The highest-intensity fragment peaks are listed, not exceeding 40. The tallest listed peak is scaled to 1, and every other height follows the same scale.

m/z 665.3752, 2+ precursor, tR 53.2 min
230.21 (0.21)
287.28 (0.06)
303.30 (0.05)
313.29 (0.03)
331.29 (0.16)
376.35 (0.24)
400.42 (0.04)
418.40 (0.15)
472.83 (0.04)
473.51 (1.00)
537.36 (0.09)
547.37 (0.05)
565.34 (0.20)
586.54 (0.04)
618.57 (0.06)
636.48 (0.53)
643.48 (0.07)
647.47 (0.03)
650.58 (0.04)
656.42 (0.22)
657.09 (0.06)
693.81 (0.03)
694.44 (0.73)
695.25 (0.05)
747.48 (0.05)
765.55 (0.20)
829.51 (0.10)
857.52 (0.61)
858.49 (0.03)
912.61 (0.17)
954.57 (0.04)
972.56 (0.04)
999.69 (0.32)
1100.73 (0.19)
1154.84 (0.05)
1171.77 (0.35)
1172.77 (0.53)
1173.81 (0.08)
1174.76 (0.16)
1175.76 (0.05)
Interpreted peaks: 376.35 y1 | 473.51 y2 | 636.48 y3 | 765.55 y4 | 912.61 y5 | 999.69 y6 | 331.29 b1 | 418.40 b2 | 565.34 b3 | 694.44 b4 | 857.52 b5 | 954.57 b6 | 618.57 y3-H2O | 747.48 y4-H2O | 400.42 b2-H2O | 547.37 b3-H2O | 303.30 a1 | 537.36 a3 | 829.51 a5 | 656.42 precursor-H2O²⁺ | 695.25 b4 isotope | 858.49 b5 isotope
Assignment: (tmt)-TSFEYPK(tmt)
How sure: 0.99
PTMs: a TMT 6/10/11-plex tag on the N-terminus and a TMT 6/10/11-plex tag on K7
Molecular formula: C57[13C]8H98N10[15N]2O17
Precursor error: -1.8 ppm
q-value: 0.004
Measured neutral mass: 1328.736 Da

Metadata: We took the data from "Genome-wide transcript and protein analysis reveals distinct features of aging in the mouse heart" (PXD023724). Biological source: Mus musculus. Conditions of this sample: strain: Diversity Outbred; material: heart; mixed in run: 10 mice of ages 6, 12 and 18 months, both sexes. The digest was prepared with trypsin. Instrument used: Orbitrap Fusion. Fragmentation used: CID. The fragment scans are low resolution (about ±0.5 m/z).